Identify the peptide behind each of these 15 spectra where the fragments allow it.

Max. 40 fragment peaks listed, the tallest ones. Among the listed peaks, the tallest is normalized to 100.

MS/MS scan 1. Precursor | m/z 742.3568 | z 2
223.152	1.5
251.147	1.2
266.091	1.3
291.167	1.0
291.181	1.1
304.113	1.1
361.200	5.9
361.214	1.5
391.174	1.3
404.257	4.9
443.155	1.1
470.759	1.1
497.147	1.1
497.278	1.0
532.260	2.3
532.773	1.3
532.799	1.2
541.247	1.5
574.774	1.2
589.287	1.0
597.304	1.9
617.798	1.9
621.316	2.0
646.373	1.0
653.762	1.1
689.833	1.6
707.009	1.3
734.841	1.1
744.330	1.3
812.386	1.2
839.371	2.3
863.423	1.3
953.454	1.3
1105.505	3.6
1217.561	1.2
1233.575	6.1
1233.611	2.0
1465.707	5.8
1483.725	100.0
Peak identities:
223.152,a(2)
251.147,b(2)
291.167,y(3)
361.200,b(3)-H2O
391.174,b(7)^2
404.257,y(4)
621.316,b(6)
1105.505,y(11)
1233.575,y(12)
Sequence: HIQGGQC(cam)GNQIGSK (fairly confident)
Modified residues: carbamidomethylation on C7; Cleavages seen: 6 of 13; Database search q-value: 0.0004; Cleavage: one end was not made by the enzyme; Residues whose order the peaks leave open: H1-I2, G4-Q6, G8-Q10, G12-K14

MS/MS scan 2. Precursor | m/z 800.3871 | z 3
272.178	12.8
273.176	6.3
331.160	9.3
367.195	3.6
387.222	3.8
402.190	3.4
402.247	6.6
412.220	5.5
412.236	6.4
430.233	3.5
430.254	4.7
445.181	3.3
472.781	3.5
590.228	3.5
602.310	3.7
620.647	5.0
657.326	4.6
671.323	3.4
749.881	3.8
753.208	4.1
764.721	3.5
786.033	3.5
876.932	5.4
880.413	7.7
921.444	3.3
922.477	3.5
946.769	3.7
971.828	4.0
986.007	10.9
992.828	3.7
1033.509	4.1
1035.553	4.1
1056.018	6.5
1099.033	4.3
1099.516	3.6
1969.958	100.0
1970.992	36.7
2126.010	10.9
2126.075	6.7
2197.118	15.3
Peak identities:
331.160,b(4)
412.220,b(5)-H2O
430.233,b(5)
876.932,b(16)-H2O^2
880.413,y(14)^2
1099.033,y(19)^2
1969.958,y(16)
2126.010,y(18)
Sequence: TTAGVPIEWEEHYVGTEIDPR (leaning)

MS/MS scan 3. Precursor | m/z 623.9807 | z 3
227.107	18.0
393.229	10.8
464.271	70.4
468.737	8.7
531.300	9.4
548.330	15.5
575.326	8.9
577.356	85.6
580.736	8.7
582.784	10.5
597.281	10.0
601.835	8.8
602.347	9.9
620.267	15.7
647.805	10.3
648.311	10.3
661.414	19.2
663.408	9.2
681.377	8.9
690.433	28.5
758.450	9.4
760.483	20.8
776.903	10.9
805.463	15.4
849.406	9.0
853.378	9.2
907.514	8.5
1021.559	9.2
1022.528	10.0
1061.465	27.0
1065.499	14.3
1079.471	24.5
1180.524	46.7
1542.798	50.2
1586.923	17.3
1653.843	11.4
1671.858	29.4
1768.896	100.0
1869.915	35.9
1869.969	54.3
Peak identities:
227.107,int. PE
393.229,y(3)
464.271,y(4)
575.326,y(10)^2
577.356,y(5)
620.267,b(5)
681.377,y(12)-H2O^2
690.433,y(6)
805.463,y(7)
849.406,b(7)
1021.559,y(9)
1065.499,b(9)
1180.524,b(10)
1542.798,y(13)
1653.843,y(14)-H2O
1671.858,y(14)
1768.896,y(15)
Sequence: TPEYETKDTDILAAFR (confident)
Modified residues: none; Cleavages seen: 11 of 15; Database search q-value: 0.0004; Cleavage: one end was not made by the enzyme; Residues whose order the peaks leave open: Y4-E5, D8-T9, A14-R16

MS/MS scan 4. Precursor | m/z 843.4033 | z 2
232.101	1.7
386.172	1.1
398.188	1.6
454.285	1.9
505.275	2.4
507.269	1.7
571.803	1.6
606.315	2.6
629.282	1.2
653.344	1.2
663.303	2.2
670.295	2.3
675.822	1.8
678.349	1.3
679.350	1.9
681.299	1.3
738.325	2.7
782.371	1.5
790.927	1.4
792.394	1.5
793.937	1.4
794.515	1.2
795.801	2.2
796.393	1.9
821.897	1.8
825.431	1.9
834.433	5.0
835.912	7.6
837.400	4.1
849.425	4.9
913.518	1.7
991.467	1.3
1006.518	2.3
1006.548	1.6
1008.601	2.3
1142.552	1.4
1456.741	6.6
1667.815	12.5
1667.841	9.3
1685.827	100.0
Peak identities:
571.803,y(11)^2
606.315,y(5)
681.299,b(7)
738.325,b(8)
837.400,b(9)
849.425,y(8)
991.467,b(11)-H2O
1142.552,y(11)
Sequence: ETGAGQHGVATATVC(cam)AR (leaning)

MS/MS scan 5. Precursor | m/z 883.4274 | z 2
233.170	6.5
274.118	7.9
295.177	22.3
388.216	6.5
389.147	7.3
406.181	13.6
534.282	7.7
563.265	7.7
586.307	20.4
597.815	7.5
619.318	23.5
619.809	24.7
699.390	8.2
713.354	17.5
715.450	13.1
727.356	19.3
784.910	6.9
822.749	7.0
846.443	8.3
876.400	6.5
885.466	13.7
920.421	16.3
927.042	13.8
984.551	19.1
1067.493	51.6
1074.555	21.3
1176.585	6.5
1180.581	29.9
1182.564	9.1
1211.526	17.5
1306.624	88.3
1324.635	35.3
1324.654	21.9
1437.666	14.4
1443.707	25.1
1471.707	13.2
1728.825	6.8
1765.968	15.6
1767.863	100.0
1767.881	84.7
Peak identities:
389.147,b(3)-NH3
406.181,b(3)
727.356,b(13)-H2O^2
846.443,y(7)
920.421,b(8)
1067.493,b(9)
1180.581,b(10)
1306.624,b(12)-H2O
1324.635,b(12)
1443.707,a(13)
1471.707,b(13)
Sequence: NYQEAKDAFLGSFLY (fairly confident)
Modified residues: none; Cleavages seen: 6 of 14; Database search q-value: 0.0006; Cleavage: one end was not made by the enzyme; Residues whose order the peaks leave open: N1-Q3, E4-A8, G11-S12, L14-Y15

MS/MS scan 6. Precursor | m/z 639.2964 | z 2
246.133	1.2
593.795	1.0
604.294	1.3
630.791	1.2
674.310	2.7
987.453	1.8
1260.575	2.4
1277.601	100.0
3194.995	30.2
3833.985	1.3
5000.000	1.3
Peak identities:
604.294,b(5)
630.791,parent-NH3^2
674.310,y(6)
987.453,y(9)-NH3
Sequence: C(cam)ISSRPGQC(cam)GR (tentative)

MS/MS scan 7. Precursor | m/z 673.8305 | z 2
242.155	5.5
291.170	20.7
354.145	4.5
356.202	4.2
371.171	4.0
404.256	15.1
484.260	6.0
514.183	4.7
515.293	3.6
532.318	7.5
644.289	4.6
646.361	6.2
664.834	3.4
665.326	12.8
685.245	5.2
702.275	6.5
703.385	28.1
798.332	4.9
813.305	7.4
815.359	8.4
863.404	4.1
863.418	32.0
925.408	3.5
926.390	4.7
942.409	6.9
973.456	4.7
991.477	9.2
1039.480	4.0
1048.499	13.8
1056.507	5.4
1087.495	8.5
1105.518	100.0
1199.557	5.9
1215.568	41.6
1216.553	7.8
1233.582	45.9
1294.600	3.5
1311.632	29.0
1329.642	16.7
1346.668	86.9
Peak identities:
242.155,b(2)
291.170,y(3)
356.202,b(4)
371.171,int. QGGQ
404.256,y(4)
484.260,b(5)
515.293,y(5)-NH3
532.318,y(5)
644.289,b(6)
646.361,y(6)
664.834,parent-H2O^2
665.326,parent-NH3^2
703.385,y(7)
798.332,b(8)-NH3
815.359,b(8)
863.418,y(8)
925.408,b(9)-H2O
926.390,b(9)-NH3
973.456,y(9)-H2O
991.477,y(9)
1039.480,b(10)-NH3
1048.499,y(10)
1056.507,b(10)
1105.518,y(11)
1215.568,y(12)-H2O
1216.553,y(12)-NH3
1233.582,y(12)
1346.668,parent
Sequence: IQGGQC(cam)GNQIGSK (confident)
Modified residues: carbamidomethylation on C6; Cleavages seen: 10 of 12; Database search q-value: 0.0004; Cleavage: one end was not made by the enzyme; Residues whose order the peaks leave open: G11-K13

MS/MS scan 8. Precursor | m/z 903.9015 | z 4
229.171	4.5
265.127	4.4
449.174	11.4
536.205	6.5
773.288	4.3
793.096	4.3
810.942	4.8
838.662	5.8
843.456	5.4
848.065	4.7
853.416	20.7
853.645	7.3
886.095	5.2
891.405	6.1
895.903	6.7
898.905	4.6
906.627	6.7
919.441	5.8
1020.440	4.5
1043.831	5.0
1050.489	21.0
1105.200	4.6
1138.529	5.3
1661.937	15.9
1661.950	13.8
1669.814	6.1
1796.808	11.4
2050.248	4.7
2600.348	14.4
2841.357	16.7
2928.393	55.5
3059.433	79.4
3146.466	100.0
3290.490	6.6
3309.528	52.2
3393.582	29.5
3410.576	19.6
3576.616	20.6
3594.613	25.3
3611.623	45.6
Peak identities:
449.174,b(4)-H2O
536.205,b(5)-H2O
1020.440,y(16)^2
2841.357,y(23)
2928.393,y(24)
3059.433,y(25)
3146.466,y(26)
3309.528,y(27)
3393.582,y(28)-NH3
3410.576,y(28)
Sequence: DSTYSMSSTLTLTK(cam)DEYERHNSYTC(cam)EATHK (doubtful)

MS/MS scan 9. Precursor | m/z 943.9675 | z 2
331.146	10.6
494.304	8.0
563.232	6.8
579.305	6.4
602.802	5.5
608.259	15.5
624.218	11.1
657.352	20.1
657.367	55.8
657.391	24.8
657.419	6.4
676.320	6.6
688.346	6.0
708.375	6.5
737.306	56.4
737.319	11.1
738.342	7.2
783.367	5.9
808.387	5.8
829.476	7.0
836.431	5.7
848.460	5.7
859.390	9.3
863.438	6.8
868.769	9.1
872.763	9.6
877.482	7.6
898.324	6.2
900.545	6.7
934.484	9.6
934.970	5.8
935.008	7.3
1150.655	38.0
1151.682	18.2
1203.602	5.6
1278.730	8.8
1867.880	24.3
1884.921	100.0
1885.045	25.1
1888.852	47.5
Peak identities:
331.146,b(3)
494.304,int. PPTVV
608.259,b(5)
657.352,y(7)
737.306,b(6)
934.970,parent-H2O^2
1150.655,y(12)
Sequence: C(cam)GINYQ(deam)PPTVVPGGDLAK (doubtful) / C(cam)GIN(deam)YQPPTVVPGGDLAK (doubtful)
Positional isomers that this scan does not fully resolve.

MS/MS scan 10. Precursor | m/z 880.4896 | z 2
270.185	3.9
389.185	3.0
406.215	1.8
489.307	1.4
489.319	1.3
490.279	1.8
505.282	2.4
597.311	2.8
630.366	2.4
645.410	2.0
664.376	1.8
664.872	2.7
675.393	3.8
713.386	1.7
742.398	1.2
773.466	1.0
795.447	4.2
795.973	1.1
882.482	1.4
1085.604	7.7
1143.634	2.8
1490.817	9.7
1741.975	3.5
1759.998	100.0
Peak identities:
270.185,b(3)
406.215,int. YGK(cam)
489.307,y(4)
490.279,b(5)
505.282,int. VYGK(cam)
597.311,int. PTNQGV
645.410,y(6)
664.376,y(12)^2
675.393,b(6)
742.398,b(14)-NH3^2
773.466,y(7)
795.447,y(14)^2
1085.604,y(10)
1490.817,y(13)
1759.998,parent
Sequence: GIVYGK(cam)PTNQGVTQLK (tentative)

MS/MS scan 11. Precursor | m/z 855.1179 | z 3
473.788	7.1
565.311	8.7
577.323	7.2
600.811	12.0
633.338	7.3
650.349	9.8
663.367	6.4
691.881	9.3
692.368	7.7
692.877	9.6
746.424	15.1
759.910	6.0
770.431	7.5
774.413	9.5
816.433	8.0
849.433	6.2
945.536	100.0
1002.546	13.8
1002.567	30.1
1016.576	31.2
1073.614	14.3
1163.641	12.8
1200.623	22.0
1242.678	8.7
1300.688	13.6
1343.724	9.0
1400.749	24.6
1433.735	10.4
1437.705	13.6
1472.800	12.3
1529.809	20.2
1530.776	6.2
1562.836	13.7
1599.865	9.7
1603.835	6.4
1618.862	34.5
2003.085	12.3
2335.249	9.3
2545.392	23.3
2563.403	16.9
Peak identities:
577.323,y(5)
600.811,b(11)^2
650.349,b(12)^2
691.881,b(13)-H2O^2
692.368,b(13)-NH3^2
774.413,b(14)^2
816.433,b(7)
849.433,b(16)-H2O^2
945.536,y(9)
1016.576,y(10)
1163.641,y(11)
1200.623,b(11)
1400.749,b(13)
1529.809,b(14)-H2O
1530.776,b(14)-NH3
1618.862,b(15)
2335.249,y(22)
Sequence: VETGMIK(cam)PGMVVTFAPTGLTTEVK (doubtful) / VETGM(cam)IKPGMVVTFAPTGLTTEVK (doubtful) / VE(cam)TGMIKPGMVVTFAPTGLTTEVK (doubtful)
Positional isomers that this scan does not fully resolve.

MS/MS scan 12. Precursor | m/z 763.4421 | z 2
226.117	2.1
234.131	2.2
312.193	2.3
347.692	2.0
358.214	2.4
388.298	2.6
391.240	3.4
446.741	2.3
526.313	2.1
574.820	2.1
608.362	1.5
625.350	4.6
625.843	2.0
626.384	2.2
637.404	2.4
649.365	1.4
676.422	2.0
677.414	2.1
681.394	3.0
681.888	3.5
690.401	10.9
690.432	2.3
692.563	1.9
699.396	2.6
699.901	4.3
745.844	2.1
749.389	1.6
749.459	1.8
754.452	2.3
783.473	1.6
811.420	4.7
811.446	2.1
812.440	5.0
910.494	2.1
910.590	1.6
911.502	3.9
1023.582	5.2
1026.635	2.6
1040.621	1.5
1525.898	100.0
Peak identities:
388.298,y(3)
391.240,b(3)
681.394,b(11)-H2O^2
681.888,b(11)-NH3^2
690.401,b(11)^2
754.452,parent-H2O^2
811.420,b(6)
910.494,b(7)
1023.582,b(8)
1525.898,parent
Sequence: SFK(me2)YAWVLDKLK (fairly confident)
Modified residues: dimethylation on K3; Cleavages seen: 6 of 11; Residues whose order the peaks leave open: S1-K3, Y4-W6, K10-L11

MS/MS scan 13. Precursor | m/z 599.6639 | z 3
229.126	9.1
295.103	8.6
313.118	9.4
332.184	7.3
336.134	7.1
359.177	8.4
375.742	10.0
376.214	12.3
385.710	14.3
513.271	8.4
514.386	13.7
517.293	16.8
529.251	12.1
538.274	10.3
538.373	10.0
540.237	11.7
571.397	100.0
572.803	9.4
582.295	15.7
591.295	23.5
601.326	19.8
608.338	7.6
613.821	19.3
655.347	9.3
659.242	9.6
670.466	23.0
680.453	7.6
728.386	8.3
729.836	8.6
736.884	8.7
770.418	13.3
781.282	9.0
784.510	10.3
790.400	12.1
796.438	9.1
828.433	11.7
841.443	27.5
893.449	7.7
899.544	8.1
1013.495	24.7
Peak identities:
385.710,b(7)^2
571.397,y(5)
655.347,y(13)-H2O^2
670.466,y(6)
770.418,b(7)
784.510,y(7)
841.443,b(8)
899.544,y(8)
1013.495,b(10)
Sequence: KILDN(deam)GQAGDNVGLLLR (leaning)

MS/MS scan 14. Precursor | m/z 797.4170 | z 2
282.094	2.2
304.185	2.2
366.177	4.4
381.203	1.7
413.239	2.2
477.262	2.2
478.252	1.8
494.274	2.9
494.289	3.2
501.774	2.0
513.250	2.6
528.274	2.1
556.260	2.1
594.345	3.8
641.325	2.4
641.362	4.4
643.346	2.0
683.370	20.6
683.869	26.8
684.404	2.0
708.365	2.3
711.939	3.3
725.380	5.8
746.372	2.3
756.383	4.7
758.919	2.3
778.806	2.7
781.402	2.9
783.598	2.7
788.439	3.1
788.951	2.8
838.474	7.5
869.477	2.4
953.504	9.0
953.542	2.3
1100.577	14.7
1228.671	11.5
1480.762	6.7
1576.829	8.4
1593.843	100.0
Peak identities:
413.239,int. HKF
594.345,y(4)
683.370,y(10)^2
683.869,y(10)^2 13C
708.365,y(5)-NH3
756.383,b(6)
838.474,y(6)
953.504,y(7)
1100.577,y(8)
1228.671,y(9)
1480.762,y(11)
1593.843,parent
Sequence: IDHKFDLMYAK(cam)R (leaning)

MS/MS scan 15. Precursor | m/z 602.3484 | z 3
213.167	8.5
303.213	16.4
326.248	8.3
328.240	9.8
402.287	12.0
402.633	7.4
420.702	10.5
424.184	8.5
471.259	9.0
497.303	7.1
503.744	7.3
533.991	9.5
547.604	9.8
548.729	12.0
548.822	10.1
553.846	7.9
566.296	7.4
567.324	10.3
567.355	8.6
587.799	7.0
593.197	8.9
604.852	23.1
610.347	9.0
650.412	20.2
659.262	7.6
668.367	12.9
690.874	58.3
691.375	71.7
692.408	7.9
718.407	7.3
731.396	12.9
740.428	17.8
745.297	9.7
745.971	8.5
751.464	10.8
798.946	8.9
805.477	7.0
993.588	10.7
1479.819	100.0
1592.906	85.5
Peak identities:
303.213,y(2)
326.248,b(3)
402.287,y(3)
497.303,y(8)^2
567.324,y(10)-H2O^2
604.852,y(11)^2
650.412,y(5)
690.874,y(13)^2
691.375,y(13)^2 13C
731.396,y(14)-H2O^2
751.464,y(6)
993.588,y(8)
1479.819,y(14)
1592.906,y(15)
Sequence: LVIVGDGGTGK(cam)TTFVKR (tentative)

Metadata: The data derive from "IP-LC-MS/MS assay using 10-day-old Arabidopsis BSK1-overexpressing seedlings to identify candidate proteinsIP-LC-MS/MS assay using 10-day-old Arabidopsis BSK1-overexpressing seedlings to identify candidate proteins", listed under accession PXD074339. Source organism: Arabidopsis thaliana. The sample: material: seedlings; time: 10 days; extract: anti-GFP immunoprecipitation. Enzymatic digestion was performed using trypsin. Mass spectrometer timsTOF Pro, fragmentation CID.